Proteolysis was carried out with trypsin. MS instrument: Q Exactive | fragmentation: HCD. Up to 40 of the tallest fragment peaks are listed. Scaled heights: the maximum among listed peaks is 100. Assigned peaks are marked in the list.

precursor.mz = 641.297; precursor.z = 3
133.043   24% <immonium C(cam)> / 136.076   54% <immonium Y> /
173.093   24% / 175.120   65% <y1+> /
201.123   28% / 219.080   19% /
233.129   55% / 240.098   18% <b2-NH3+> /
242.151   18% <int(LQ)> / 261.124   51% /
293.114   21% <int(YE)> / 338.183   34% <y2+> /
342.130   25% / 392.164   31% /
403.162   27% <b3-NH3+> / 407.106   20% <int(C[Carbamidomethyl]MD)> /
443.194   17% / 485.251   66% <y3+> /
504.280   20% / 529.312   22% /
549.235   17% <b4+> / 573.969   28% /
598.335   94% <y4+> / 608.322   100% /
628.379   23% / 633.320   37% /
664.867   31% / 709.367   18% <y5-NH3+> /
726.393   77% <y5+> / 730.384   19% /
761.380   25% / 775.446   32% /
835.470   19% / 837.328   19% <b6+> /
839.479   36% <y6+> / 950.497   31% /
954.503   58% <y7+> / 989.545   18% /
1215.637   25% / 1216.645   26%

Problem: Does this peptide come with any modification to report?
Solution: Yes. Reportable: carbamidomethylation on C6.

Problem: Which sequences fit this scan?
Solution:
- QQYEQC[Carbamidomethyl]MDLQLFYR, 99%

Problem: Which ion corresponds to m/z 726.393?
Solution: The ion observed at m/z 726.393 is y5+. It represents the last 5 residues (QLFYR), charge 1+.

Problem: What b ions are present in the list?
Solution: b4 and b6.

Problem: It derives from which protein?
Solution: Spectrin alpha chain, non-erythrocytic 1 (Sptan1, P16546), residues 461 to 474.

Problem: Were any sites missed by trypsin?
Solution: No missed sites.